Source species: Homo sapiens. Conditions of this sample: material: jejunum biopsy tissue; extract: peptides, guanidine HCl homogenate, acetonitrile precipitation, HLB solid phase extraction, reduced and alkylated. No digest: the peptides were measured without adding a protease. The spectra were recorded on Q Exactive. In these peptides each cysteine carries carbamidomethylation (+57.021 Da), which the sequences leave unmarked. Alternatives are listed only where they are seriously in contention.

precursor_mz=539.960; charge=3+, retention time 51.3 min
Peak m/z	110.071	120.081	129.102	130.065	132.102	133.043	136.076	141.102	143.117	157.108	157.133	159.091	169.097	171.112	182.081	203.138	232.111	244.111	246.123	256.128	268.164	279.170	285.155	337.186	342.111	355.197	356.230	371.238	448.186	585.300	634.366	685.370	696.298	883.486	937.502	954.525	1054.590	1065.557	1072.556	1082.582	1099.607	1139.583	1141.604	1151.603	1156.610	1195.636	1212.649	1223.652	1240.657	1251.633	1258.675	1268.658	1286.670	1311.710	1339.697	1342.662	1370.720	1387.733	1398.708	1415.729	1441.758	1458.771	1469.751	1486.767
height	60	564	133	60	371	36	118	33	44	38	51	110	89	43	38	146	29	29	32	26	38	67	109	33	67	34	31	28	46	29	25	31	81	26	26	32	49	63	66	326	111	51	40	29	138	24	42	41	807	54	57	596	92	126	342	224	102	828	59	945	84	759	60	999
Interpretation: RPPQFTRAQWFAI
Assignment confidence: 0.99
Alternatives: none
Elemental formula: C77H112N22O17
Matched intensity: 61%
Bond coverage: 6 of 12
Protein's organism: Homo sapiens
Order not shown by the fragments: R1-R7
Labelled peaks:
120.08,immonium F
132.10,y1
159.09,immonium W
203.14,y2
883.49,b7
937.50,b8-NH3
954.53,b8
1054.59,a9
1065.56,b9-NH3
1082.58,b9
1251.63,b10-NH3
1268.66,b10
1387.73,a11
1398.71,b11-NH3
1415.73,b11
1458.77,a12
1469.75,b12-NH3
1486.77,b12